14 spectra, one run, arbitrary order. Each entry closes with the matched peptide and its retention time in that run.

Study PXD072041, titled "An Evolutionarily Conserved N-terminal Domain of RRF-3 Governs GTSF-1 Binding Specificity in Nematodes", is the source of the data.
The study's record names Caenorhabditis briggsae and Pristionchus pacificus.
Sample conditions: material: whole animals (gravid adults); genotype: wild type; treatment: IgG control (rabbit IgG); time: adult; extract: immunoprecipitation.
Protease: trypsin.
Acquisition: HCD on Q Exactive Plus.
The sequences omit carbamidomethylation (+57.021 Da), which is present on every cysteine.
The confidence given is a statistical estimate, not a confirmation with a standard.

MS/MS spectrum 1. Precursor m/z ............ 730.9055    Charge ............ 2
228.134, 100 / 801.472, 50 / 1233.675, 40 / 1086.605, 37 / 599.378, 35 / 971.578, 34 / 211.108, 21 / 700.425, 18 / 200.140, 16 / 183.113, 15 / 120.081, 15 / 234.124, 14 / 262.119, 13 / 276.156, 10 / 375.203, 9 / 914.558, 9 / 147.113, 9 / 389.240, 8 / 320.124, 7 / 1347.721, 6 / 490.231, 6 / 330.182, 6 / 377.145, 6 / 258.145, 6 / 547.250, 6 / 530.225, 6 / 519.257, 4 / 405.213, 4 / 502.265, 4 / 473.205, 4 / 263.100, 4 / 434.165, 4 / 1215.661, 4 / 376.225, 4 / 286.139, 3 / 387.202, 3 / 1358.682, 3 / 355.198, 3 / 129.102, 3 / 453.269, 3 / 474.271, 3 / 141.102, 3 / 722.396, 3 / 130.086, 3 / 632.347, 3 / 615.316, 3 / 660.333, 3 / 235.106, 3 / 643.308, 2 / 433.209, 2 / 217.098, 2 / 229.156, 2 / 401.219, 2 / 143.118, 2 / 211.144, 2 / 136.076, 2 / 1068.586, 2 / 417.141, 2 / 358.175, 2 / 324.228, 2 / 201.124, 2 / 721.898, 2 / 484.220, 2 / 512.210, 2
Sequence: INFDGLTTPLLEK
Posterior probability: 0.99
Fragment assignments: 120.081 Imm-F, 129.102 y1-H2O, 130.086 y1-NH3, 147.113 y1, 200.140 a2, 211.108 b2-NH3, 211.144 PL internal, 228.134 b2, 234.124 NF-CO internal, 258.145 y2-H2O, 262.119 NF internal, 276.156 y2, 286.139 DGL internal, 320.124 FDG internal, 324.228 PLL internal, 358.175 b3-NH3, 375.203 b3, 377.145 NFD internal, 389.240 y3, 433.209 FDGL internal, 434.165 NFDG internal, 453.269 PLLE internal, 473.205 b4-NH3, 490.231 b4, 519.257 a5, 530.225 b5-NH3, 547.250 b5, 599.378 y5, 643.308 b6-NH3, 660.333 b6, 700.425 y6, 721.898 precursor-H2O^2+, 722.396 precursor-NH3^2+, 801.472 y7, 914.558 y8, 971.578 y9, 1068.586 y10-H2O, 1086.605 y10, 1215.661 y11-H2O, 1233.675 y11, 1347.721 y12
tR = 86.3 min

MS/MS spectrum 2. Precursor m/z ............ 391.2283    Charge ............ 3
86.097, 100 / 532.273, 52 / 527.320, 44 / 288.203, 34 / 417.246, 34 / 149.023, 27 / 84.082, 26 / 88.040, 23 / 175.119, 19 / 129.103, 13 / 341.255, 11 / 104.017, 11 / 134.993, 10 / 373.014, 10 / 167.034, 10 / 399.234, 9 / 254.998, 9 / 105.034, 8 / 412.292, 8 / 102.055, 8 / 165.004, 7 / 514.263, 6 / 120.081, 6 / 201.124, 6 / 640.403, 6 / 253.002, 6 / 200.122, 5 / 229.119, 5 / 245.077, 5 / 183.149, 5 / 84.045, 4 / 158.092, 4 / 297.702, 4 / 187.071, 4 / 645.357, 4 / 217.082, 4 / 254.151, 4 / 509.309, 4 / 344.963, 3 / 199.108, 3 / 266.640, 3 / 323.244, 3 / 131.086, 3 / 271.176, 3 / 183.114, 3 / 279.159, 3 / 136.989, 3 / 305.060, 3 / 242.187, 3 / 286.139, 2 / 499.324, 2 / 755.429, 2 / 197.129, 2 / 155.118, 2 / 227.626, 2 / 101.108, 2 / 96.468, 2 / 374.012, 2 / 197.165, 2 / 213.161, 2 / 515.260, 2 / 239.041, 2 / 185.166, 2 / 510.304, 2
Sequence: KLVADLDELR
Posterior probability: 0.99
Fragment assignments: 84.045 Imm-E-H2O, 84.082 Imm-K-NH3, 86.097 Imm-L/I, 88.040 Imm-D, 101.108 a1, 102.055 Imm-E, 158.092 y1-NH3, 175.119 y1, 185.166 LV-CO internal, 187.071 AD internal, 200.122 y3-H2O^2+, 201.124 DL-CO internal, 213.161 LV internal, 217.082 DE-CO internal, 229.119 DL internal, 242.187 b2, 245.077 DE internal, 266.640 y4^2+, 271.176 y2-NH3, 286.139 VAD internal, 288.203 y2, 323.244 b3-H2O, 341.255 b3, 399.234 y3-H2O, 412.292 b4, 417.246 y3, 499.324 a5, 509.309 b5-H2O, 514.263 y4-H2O, 527.320 b5, 532.273 y4, 640.403 b6, 645.357 y5, 755.429 b7
tR = 64.6 min

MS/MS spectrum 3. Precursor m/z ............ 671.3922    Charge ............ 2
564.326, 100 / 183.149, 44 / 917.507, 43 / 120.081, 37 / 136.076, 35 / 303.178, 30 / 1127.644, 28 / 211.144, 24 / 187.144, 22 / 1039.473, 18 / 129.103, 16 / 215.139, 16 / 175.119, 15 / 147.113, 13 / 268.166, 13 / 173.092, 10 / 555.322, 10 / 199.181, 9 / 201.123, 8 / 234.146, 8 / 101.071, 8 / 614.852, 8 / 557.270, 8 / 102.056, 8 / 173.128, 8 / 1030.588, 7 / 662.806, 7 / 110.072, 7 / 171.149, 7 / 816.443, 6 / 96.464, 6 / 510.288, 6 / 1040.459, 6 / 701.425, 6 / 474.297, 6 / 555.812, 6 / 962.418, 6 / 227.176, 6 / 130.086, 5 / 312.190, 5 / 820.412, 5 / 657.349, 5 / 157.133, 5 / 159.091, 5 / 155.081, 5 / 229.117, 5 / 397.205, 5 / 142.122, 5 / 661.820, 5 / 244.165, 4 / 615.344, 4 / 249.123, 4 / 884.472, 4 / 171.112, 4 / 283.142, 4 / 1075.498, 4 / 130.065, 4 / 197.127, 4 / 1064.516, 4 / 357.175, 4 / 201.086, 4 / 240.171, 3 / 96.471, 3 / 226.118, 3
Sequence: ITPITDNLSVLR
Posterior probability: 0.99
Fragment assignments: 175.119 y1, 187.144 a2, 197.127 b2-H2O, 215.139 b2, 312.190 b3, 474.297 y4, 555.322 y10-H2O^2+, 555.812 y10-NH3^2+, 564.326 y10^2+, 614.852 y11^2+, 701.425 y6, 917.507 y8, 1030.588 y9, 1127.644 y10
tR = 81.1 min

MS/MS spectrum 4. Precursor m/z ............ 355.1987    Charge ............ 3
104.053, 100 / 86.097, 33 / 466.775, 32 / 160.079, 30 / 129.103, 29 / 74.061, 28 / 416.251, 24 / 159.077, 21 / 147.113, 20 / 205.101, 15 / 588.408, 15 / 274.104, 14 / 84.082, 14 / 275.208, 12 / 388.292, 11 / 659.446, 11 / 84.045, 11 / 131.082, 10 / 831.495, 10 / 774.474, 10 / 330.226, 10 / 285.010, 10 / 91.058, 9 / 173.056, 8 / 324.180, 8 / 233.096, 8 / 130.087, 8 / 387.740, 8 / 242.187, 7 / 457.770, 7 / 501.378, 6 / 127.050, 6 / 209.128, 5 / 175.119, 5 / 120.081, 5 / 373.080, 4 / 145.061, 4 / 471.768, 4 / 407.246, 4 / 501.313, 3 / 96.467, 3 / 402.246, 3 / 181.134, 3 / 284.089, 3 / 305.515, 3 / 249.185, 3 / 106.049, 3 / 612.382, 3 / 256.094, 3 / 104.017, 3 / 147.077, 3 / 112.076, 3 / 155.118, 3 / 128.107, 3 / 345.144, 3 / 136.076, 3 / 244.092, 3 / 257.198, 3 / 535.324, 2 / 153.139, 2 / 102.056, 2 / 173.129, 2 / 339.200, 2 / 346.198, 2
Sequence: MTGDASLLKK
Posterior probability: 0.99
Fragment assignments: 74.061 y1^2+, 84.082 Imm-K-NH3, 86.097 Imm-L/I, 104.053 Imm-M, 129.103 y1-H2O, 130.087 y1-NH3, 131.082 TG-CO internal, 145.061 GD-CO internal, 147.113 y1, 159.077 TG internal, 173.056 GD internal, 205.101 a2, 233.096 b2, 242.187 LK internal, 244.092 GDA internal, 256.094 TGD-H2O internal, 257.198 y2-H2O, 274.104 TGD internal, 275.208 y2, 330.226 y6^2+, 387.740 y7^2+, 388.292 y3, 407.246 y8-H2O^2+, 416.251 y8^2+, 457.770 y9-H2O^2+, 466.775 y9^2+, 501.378 y4, 588.408 y5, 659.446 y6, 774.474 y7, 831.495 y8
tR = 35.9 min

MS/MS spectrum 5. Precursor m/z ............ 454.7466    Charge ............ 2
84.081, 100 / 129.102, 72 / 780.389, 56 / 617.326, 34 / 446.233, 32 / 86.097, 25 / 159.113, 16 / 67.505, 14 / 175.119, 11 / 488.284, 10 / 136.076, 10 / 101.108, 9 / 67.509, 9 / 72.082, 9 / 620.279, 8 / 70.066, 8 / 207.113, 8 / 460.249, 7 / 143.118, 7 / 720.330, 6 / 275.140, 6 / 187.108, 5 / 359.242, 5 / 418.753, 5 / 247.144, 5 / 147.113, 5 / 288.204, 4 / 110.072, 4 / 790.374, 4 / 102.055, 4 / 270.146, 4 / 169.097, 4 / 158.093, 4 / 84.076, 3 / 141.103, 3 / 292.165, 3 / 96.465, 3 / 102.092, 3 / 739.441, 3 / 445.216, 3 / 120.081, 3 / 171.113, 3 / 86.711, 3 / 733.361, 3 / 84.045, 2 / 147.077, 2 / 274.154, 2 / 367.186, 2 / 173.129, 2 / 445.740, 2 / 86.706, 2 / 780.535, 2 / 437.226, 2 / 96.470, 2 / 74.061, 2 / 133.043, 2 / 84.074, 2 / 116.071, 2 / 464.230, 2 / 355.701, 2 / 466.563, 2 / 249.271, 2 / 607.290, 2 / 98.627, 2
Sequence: KYEEALR
Posterior probability: 0.99
Fragment assignments: 84.045 Imm-E-H2O, 84.081 Imm-K-NH3, 86.097 Imm-L/I, 101.108 a1, 102.055 Imm-E, 136.076 Imm-Y, 158.093 y1-NH3, 175.119 y1, 274.154 b2-H2O, 275.140 b2-NH3, 288.204 y2, 292.165 b2, 359.242 y3, 445.740 precursor-H2O^2+, 446.233 precursor-NH3^2+, 488.284 y4, 617.326 y5, 780.389 y6
tR = 22.4 min

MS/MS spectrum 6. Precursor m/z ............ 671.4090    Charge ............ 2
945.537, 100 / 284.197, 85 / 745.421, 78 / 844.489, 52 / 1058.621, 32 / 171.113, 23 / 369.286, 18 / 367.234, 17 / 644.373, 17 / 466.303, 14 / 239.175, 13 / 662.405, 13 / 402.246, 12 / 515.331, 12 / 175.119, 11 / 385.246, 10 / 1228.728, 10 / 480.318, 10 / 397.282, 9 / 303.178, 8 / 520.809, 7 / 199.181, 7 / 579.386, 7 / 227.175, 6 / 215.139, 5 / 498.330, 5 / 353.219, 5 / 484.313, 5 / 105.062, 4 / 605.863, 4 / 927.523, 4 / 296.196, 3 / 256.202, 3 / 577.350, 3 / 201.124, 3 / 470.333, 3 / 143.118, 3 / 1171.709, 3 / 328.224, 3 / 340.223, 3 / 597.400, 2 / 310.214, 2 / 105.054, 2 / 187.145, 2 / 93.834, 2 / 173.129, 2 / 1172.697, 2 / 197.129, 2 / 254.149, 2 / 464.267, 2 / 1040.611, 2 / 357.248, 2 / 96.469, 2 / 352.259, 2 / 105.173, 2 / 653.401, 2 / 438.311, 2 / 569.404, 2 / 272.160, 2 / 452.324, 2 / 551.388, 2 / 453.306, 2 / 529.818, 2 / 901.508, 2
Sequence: IGLLTVTEIVQR
Posterior probability: 0.99
Fragment assignments: 143.118 a2, 171.113 b2, 173.129 TV-CO internal, 175.119 y1, 187.145 LT-CO internal, 197.129 LT-H2O internal, 199.181 LL-CO internal, 201.124 TV internal, 215.139 LT internal, 227.175 LL internal, 256.202 a3, 284.197 b3, 303.178 y2, 310.214 LLT-H2O internal, 328.224 LLT internal, 369.286 a4, 385.246 GLLT internal, 397.282 b4, 402.246 y3, 464.267 y8-H2O^2+, 470.333 a5, 480.318 b5-H2O, 498.330 b5, 515.331 y4, 520.809 y9-H2O^2+, 529.818 y9^2+, 569.404 a6, 577.350 y10-H2O^2+, 579.386 b6-H2O, 597.400 b6, 605.863 y11-H2O^2+, 644.373 y5, 662.405 precursor-H2O^2+, 745.421 y6, 844.489 y7, 927.523 y8-H2O, 945.537 y8, 1040.611 y9-H2O, 1058.621 y9, 1171.709 y10, 1228.728 y11
tR = 86.4 min

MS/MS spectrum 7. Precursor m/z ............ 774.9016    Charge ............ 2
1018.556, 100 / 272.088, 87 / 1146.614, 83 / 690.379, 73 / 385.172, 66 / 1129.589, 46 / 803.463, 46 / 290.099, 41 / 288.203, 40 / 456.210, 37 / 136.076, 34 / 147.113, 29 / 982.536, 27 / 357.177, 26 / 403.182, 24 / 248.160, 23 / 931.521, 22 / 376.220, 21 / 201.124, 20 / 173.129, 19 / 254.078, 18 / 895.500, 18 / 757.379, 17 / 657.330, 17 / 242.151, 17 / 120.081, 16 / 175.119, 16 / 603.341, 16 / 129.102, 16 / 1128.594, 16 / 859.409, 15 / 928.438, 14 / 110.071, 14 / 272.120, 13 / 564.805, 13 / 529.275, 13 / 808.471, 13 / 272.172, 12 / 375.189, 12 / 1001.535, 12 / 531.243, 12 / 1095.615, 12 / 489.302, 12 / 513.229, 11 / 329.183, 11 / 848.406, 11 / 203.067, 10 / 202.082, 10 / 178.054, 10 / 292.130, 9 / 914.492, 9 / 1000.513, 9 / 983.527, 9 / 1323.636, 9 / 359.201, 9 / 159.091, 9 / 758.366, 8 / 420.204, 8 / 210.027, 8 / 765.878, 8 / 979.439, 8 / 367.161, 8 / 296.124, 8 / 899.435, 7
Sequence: DSSIQSQISNLQTK
Posterior probability: 0.99
Fragment assignments: 129.102 y1-H2O, 147.113 y1, 173.129 SI-CO internal, 201.124 SI internal, 202.082 SN internal, 203.067 b2, 242.151 IQ internal, 248.160 y2, 272.088 b3-H2O, 290.099 b3, 329.183 SIQ internal, 375.189 a4, 376.220 y3, 385.172 b4-H2O, 403.182 b4, 489.302 y4, 513.229 b5-H2O, 531.243 b5, 564.805 y10-H2O^2+, 603.341 y5, 690.379 y6, 803.463 y7, 859.409 b8, 914.492 y8-NH3, 928.438 b9-H2O, 931.521 y8, 1001.535 y9-NH3, 1018.556 y9, 1128.594 y10-H2O, 1129.589 y10-NH3, 1146.614 y10
tR = 68.2 min

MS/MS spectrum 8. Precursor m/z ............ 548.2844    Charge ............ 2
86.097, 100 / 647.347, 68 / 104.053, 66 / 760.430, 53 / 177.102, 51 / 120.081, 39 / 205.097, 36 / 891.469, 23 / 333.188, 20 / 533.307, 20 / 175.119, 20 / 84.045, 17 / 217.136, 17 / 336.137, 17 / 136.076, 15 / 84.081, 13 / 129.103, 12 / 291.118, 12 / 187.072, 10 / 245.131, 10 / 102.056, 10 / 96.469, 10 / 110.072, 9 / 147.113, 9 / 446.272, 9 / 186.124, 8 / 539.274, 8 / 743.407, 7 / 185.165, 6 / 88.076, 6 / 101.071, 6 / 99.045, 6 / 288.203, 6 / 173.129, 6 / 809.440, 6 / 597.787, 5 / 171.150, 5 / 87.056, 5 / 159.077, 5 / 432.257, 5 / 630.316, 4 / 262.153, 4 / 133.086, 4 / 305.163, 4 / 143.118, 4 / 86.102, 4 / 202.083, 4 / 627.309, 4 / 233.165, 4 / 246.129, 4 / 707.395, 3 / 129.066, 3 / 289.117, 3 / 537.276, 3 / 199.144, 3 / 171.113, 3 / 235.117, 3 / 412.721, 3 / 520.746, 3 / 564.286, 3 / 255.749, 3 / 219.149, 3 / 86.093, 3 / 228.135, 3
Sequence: GFMLNSIGTR
Posterior probability: 0.99
Fragment assignments: 86.097 Imm-L/I, 87.056 Imm-N, 104.053 Imm-M, 120.081 Imm-F, 143.118 IG-CO internal, 159.077 GT internal, 171.113 IG internal, 175.119 y1, 177.102 a2, 202.083 NS internal, 205.097 b2, 217.136 ML-CO internal, 228.135 LN internal, 245.131 ML internal, 333.188 y3, 336.137 b3, 446.272 y4, 533.307 y5, 539.274 precursor-H2O^2+, 630.316 y6-NH3, 647.347 y6, 743.407 y7-NH3, 760.430 y7, 891.469 y8
tR = 73.8 min

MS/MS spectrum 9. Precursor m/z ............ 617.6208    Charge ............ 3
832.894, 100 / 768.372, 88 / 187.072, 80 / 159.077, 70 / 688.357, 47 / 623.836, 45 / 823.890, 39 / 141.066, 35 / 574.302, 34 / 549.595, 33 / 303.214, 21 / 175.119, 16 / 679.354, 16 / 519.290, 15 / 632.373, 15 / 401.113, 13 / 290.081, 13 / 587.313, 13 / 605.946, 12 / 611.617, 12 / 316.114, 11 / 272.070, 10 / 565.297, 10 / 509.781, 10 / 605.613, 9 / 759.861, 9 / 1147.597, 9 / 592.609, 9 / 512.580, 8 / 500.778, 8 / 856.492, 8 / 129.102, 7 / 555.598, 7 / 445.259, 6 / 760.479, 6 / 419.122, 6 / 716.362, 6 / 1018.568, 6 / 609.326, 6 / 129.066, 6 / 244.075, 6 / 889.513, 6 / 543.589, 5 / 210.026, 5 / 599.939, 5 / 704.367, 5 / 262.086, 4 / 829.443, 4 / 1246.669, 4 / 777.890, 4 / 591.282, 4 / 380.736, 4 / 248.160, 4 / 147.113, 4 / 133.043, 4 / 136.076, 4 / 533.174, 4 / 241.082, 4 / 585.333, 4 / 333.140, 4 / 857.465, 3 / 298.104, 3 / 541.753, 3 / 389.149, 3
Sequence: GEECEVEEEKLSEKR
Posterior probability: 0.99
Fragment assignments: 133.043 Imm-C(cam), 159.077 a2, 175.119 y1, 187.072 b2, 262.086 EC-CO internal, 272.070 EC-H2O internal, 290.081 EC internal, 298.104 b3-H2O, 303.214 y2, 316.114 b3, 380.736 y6^2+, 389.149 CEV internal, 401.113 EEC-H2O internal, 419.122 EEC internal, 445.259 y7^2+, 500.778 y8-H2O^2+, 509.781 y8^2+, 512.580 y12^3+, 519.290 y4, 555.598 y13^3+, 565.297 y9-H2O^2+, 574.302 y9^2+, 611.617 precursor-H2O^3+, 623.836 y10^2+, 632.373 y5, 679.354 y11-H2O^2+, 688.357 y11^2+, 759.861 y12-NH3^2+, 768.372 y12^2+, 823.890 y13-H2O^2+, 832.894 y13^2+, 889.513 y7, 1147.597 y9, 1246.669 y10
tR = 34.2 min

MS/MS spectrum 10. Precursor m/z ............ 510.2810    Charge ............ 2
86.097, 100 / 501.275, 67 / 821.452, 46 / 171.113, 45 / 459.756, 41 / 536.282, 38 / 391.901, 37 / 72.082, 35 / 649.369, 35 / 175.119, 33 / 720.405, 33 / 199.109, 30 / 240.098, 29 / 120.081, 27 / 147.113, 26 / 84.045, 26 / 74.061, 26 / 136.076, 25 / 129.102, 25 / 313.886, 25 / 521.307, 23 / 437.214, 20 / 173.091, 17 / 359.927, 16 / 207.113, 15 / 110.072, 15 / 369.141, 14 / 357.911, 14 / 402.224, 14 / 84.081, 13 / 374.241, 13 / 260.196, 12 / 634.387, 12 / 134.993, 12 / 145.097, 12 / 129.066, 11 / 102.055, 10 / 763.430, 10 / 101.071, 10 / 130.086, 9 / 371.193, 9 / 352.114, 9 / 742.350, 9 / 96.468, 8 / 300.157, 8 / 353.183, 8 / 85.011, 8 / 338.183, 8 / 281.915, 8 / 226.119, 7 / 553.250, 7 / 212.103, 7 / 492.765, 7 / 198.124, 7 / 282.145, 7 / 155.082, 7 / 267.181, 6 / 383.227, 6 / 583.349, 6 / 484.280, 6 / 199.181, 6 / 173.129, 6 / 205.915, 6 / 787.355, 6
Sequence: TPTALVFDR
Posterior probability: 0.99
Fragment assignments: 72.082 Imm-V, 74.061 a1, 86.097 Imm-L/I, 120.081 Imm-F, 145.097 TA-CO internal, 155.082 TA-H2O internal, 171.113 a2, 173.091 TA internal, 175.119 y1, 199.109 b2, 282.145 b3-H2O, 300.157 b3, 353.183 b4-H2O, 371.193 b4, 383.227 PTAL internal, 402.224 y7-H2O^2+, 437.214 y3, 459.756 y8^2+, 484.280 b5, 501.275 precursor-H2O^2+, 536.282 y4, 583.349 b6, 649.369 y5, 720.405 y6, 821.452 y7
tR = 66.6 min

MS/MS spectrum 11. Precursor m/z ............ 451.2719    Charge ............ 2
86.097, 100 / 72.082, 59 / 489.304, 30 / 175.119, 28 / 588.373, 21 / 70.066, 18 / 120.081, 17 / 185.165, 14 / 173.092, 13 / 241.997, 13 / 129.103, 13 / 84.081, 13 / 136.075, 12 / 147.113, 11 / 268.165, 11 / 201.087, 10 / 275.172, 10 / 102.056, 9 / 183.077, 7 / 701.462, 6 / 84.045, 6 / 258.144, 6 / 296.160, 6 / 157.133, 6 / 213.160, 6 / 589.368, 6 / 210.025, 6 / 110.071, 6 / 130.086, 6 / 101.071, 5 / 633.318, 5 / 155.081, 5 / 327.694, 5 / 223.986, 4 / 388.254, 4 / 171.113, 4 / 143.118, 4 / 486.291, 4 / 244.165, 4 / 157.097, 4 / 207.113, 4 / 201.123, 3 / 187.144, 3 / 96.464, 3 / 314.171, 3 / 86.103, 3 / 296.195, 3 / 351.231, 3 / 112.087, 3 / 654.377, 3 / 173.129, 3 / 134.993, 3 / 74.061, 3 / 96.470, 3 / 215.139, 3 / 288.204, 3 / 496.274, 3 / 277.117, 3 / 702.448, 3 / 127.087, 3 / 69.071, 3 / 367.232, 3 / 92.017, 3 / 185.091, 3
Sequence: EAIVTIQK
Posterior probability: 0.99
Fragment assignments: 72.082 Imm-V, 74.061 Imm-T, 84.045 Imm-E-H2O, 84.081 Imm-K-NH3, 86.097 Imm-L/I, 101.071 Imm-Q, 102.056 a1, 129.103 y1-H2O, 130.086 y1-NH3, 147.113 y1, 173.092 a2, 173.129 VT-CO internal, 183.077 b2-H2O, 185.165 IV-CO internal, 187.144 TI-CO internal, 201.087 b2, 201.123 VT internal, 213.160 IV internal, 215.139 TI internal, 258.144 y2-NH3, 275.172 y2, 296.160 b3-H2O, 314.171 b3, 351.231 y6^2+, 388.254 y3, 489.304 y4, 496.274 b5-H2O, 588.373 y5, 701.462 y6
tR = 44.9 min

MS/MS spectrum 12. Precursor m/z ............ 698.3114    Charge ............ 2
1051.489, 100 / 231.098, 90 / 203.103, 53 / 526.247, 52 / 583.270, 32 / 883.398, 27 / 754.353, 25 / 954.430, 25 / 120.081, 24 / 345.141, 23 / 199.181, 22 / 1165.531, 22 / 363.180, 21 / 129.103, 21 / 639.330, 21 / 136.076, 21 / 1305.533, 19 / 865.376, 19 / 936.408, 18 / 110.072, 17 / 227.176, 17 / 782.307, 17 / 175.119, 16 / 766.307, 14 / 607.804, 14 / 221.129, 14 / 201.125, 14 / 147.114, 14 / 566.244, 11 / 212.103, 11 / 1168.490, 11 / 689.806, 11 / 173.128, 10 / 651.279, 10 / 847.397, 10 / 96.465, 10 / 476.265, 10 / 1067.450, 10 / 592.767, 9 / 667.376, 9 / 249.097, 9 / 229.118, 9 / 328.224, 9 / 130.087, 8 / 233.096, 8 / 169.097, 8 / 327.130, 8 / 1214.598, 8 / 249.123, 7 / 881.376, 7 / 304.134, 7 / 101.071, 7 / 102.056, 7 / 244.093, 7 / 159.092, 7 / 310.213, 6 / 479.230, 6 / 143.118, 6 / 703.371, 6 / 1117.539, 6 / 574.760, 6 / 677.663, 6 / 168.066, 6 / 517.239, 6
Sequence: TENPAEDYIGMR
Posterior probability: 0.90
Fragment assignments: 102.056 Imm-E, 136.076 Imm-Y, 169.097 PA internal, 175.119 y1, 203.103 a2, 212.103 NP internal, 231.098 b2, 244.093 EN internal, 327.130 b3-H2O, 345.141 b3, 363.180 y3, 476.265 y4, 517.239 y9-H2O^2+, 526.247 y9^2+, 574.760 y10-NH3^2+, 583.270 y10^2+, 639.330 y5, 689.806 precursor-NH3^2+, 754.353 y6, 883.398 y7, 954.430 y8, 1051.489 y9, 1165.531 y10
tR = 67.3 min

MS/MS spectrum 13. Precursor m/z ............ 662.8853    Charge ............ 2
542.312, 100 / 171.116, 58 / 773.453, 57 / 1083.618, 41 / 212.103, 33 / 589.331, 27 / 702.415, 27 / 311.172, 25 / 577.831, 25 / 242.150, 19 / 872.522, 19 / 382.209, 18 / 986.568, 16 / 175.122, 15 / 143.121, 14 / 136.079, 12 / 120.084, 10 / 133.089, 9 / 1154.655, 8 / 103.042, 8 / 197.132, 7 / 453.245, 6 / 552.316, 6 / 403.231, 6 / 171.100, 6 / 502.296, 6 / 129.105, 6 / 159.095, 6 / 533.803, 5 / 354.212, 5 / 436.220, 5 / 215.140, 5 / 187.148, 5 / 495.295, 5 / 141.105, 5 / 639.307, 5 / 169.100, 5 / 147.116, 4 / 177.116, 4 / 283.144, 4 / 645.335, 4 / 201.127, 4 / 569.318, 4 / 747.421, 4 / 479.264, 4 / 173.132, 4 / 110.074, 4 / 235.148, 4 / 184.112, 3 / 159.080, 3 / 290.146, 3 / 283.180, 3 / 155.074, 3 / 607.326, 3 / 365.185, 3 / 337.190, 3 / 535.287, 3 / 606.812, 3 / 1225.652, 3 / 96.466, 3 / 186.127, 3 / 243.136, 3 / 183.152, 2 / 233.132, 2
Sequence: VAAPNVALSVLDR
Posterior probability: 0.99
Fragment assignments: 212.103 PN internal, 242.150 b3, 290.146 y2, 311.172 PNV internal, 382.209 APNV internal, 403.231 y3, 436.220 b5-NH3, 453.245 b5, 495.295 PNVAL internal, 502.296 y4, 533.803 y10-NH3^2+, 535.287 b6-NH3, 542.312 y10^2+, 552.316 b6, 569.318 y11-NH3^2+, 577.831 y11^2+, 589.331 y5, 702.415 y6, 773.453 y7, 872.522 y8, 986.568 y9, 1083.618 y10, 1154.655 y11
tR = 81.5 min

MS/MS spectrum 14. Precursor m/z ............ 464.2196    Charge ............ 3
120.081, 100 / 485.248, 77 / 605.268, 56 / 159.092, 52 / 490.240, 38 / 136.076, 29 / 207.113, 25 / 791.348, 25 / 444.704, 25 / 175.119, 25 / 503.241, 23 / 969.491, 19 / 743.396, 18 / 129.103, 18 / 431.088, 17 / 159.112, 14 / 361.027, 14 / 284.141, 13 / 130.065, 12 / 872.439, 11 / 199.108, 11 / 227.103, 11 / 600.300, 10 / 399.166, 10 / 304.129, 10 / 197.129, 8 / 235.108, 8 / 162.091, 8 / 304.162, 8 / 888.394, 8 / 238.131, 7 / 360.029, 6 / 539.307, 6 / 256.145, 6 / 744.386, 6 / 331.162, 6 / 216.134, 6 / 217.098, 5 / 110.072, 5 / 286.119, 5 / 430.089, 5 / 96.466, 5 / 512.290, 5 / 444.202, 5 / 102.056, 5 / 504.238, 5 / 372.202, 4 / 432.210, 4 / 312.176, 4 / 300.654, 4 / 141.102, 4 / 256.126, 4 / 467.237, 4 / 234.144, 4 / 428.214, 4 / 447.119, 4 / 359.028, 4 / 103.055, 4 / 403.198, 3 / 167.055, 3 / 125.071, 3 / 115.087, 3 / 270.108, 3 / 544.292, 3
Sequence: SKDTAPWDWER
Posterior probability: 0.99
Fragment assignments: 102.056 Imm-E, 159.092 Imm-W, 175.119 y1, 199.108 b2-NH3, 216.134 b2, 300.654 b6^2+, 304.162 y2, 331.162 b3, 399.166 PWD internal, 432.210 b4, 444.704 y6^2+, 490.240 y3, 600.300 b6, 605.268 y4, 791.348 y5, 888.394 y6
Another precursor seems to contribute: FSSVPEGFNLHR [z=3] - 235.108 b2, 312.176 y2, 539.307 y4, 743.396 y6, 872.439 y7, 969.491 y8
tR = 65.7 min